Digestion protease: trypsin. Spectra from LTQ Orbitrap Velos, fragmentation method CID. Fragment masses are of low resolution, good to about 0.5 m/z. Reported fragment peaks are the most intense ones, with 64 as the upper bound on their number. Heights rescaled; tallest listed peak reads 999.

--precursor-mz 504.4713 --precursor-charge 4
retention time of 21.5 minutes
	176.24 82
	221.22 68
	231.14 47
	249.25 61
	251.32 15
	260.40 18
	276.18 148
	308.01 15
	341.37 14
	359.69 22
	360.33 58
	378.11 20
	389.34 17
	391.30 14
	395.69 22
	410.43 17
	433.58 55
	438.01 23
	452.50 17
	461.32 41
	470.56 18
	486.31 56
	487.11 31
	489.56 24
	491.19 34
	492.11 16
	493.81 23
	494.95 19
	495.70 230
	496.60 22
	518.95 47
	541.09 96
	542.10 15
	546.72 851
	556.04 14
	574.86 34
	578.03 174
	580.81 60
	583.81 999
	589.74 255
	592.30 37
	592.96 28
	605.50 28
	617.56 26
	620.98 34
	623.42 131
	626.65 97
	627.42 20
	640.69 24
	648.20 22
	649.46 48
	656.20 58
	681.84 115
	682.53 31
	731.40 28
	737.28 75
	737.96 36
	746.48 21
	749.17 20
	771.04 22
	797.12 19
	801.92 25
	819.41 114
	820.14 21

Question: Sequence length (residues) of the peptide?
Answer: The peptide is 16 residues long.

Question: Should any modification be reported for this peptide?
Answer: No, none.

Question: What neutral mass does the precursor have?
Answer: Take the m/z, subtract 1.00728, multiply what remains by 4, and you get 2013.856 Da.

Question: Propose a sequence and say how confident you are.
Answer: FTEPNENFDHQHQDTR (secure, 99%)

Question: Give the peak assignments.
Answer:
a2	221.22
b2-18	231.14
b2	249.25
y2	276.18
y8^2+	518.95
y13^3+	546.72
y14^3+	589.74
y9^2+	592.30
y15^3+	623.42
y10^2+	649.46
y5	656.20
y12^2+	771.04
y13^2+	819.41

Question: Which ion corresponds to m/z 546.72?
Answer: Assignment for m/z 546.72: y13^3+, i.e. the last 13 residues (PNENFDHQHQDTR), charge 3+.

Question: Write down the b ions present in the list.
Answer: b2.

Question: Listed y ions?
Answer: y2, y5, y8, y9, y10, y12, y13, y14 and y15.

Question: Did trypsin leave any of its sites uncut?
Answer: Zero.